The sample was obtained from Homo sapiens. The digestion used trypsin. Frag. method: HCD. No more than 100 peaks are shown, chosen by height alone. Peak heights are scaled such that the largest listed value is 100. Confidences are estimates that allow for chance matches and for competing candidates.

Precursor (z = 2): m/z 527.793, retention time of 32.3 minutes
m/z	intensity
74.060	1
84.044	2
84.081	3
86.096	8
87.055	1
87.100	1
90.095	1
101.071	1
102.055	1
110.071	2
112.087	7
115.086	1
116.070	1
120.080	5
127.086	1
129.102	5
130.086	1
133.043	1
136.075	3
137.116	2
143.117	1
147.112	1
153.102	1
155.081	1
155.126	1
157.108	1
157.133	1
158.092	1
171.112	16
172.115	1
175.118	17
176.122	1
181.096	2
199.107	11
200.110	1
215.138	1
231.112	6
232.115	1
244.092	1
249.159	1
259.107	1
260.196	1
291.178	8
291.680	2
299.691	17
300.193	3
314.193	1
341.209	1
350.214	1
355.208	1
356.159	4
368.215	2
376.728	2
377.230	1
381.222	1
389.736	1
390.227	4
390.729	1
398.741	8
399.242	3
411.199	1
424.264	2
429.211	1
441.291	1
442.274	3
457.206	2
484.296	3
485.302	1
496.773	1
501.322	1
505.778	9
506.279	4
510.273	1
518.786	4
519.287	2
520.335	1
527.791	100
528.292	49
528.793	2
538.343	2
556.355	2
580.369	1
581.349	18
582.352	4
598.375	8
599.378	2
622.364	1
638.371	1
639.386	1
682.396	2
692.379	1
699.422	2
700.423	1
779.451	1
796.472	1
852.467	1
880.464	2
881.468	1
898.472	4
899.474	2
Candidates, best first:
1) [Gln->pyro-Glu]-QFPTPGIRR, high
Bonds covered: 5 of 8; Protein match: Calsyntenin-1 (CLSTN1, O94985); Location: 612-620; Precursor neutral mass: 1053.571 Da
Marked peaks: 527.791 [precursor^2]; 528.292 [precursor^2 isotope]; 581.349 [y(5)-NH3]; 299.691 [y(5)^2]; 175.118 [y(1)]; 171.112 [internal GI]; 199.107 [internal PT]; 291.178 [y(5)-NH3^2]; 398.741 [y(7)^2]; 86.096 [imm L/I]; 598.375 [y(5)]; 112.087 [imm R-NH3]; 231.112 [a(2)]; 120.080 [imm F]; 582.352 [y(5)-NH3 isotope]; 518.786 [precursor-H2O^2]; 356.159 [b(3)]; 390.227 [y(7)-NH3^2]; 300.193 [y(5)^2 isotope]; 399.242 [y(7)^2 isotope]; 484.296 [y(4)-NH3]; 682.396 [y(6)-NH3]; 519.287 [precursor-H2O^2 isotope]; 880.464 [b(8)]; 424.264 [internal PGIR]; 457.206 [b(4)]; 599.378 [y(5) isotope]; 699.422 [y(6)]; 291.680 [y(5)-NH3^2 isotope]; 181.096 [internal PT-H2O]; 84.044 [a(1)]; 528.793 [precursor^2 2nd isotope]; 390.729 [y(7)-NH3^2 isotope]; 779.451 [y(7)-NH3]; 389.736 [y(7)-H2O^2]; 155.081 [internal PG]; 501.322 [y(4)]; 259.107 [b(2)]; 881.468 [b(8) isotope]; 74.060 [imm T]; 172.115 [internal GI isotope]; 232.115 [a(2) isotope]; 176.122 [y(1) isotope]; 314.193 [y(2)-NH3]; 350.214 [y(6)^2]; 429.211 [a(4)]; 796.472 [y(7)]; 852.467 [a(8)]; 622.364 [internal PTPGIR]; 158.092 [y(1)-NH3]; 101.071 [imm Q]; 157.108 [y(1)-H2O]; 127.086 [internal PG-CO]; 200.110 [internal PT isotope]; 700.423 [y(6) isotope]; 87.100 [imm L/I isotope]; 143.117 [internal GI-CO]; 485.302 [y(4)-NH3 isotope]; 341.209 [y(6)-H2O^2]